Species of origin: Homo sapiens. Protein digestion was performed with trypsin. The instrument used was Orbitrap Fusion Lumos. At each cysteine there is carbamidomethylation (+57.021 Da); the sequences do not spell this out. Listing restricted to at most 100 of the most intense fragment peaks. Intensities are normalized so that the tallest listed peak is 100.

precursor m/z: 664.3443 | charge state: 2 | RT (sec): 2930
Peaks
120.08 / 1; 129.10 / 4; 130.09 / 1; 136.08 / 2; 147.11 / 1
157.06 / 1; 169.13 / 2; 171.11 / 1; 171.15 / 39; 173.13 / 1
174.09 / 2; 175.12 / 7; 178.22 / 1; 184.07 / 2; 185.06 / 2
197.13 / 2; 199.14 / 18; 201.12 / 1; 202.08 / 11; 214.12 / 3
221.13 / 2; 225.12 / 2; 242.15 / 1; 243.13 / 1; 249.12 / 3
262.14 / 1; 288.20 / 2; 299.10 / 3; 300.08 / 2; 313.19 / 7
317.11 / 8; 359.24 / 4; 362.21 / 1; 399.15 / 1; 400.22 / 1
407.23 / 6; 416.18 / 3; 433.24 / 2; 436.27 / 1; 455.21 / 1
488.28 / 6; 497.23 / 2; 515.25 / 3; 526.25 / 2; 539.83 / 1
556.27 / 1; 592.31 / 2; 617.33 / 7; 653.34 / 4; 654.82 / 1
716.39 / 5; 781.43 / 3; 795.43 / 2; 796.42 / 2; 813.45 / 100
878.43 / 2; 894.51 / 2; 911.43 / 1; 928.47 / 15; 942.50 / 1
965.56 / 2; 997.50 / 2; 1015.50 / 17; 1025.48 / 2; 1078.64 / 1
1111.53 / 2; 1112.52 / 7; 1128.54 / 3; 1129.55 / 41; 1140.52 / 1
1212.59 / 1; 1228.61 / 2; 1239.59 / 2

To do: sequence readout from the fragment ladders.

Since the precursor at m/z 664.3443 has charge 2+, its neutral mass is 1326.674 Da.

Stepping through the y ions from the C-terminus, beginning from water plus a proton (19.018):
y1 175.12: +156.10 = R
y2 288.20: +113.08 = L/I
y3 359.24: +71.04 = A
y4 488.28: +129.04 = E
y5 617.33: +129.05 = E
y6 716.39: +99.06 = V
y7 813.45: +97.06 = P
y8 928.47: +115.02 = D
y9 1015.50: +87.03 = S
y10 1129.55: +114.05 = N
y11 1228.61: +99.06 = V
MH+ minus the last y ion: 99.07 = V

From the N-terminus, the b series, with one proton (1.007) as its origin:
b2 199.14: +198.13 = perhaps V + V
b3 313.19: +114.05 = N
b4 400.22: +87.03 = S
b5 515.25: +115.03 = D

Result: VVNSDPVEEAIR, 1326.678 Da (calculated). The steps do not tell L from I, so the letters chosen there are not shown by the ladders.

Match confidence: firm
What each peak is: internal PV-CO (169.13), a2 (171.15), internal NS-CO (174.09), y1 (175.12), internal NS-H2O (184.07), internal PV (197.13), b2 (199.14), internal NS (202.08), internal VN (214.12), y2 (288.20), internal NSD-H2O (299.10), b3 (313.19), internal NSD (317.11), y3 (359.24), b4 (400.22), y7^2+ (407.23), internal VNSD (416.18), internal PVEE (455.21), y4 (488.28), b5-H2O (497.23), b5 (515.25), internal PVEEA (526.25), y10-H2O^2+ (556.27), y5 (617.33), y6 (716.39), y7-NH3 (796.42), y7 (813.45), y8 (928.47), y9-H2O (997.50), y9 (1015.50), y10-H2O (1111.53), y10-NH3 (1112.52), y10 (1129.55), y11 (1228.61)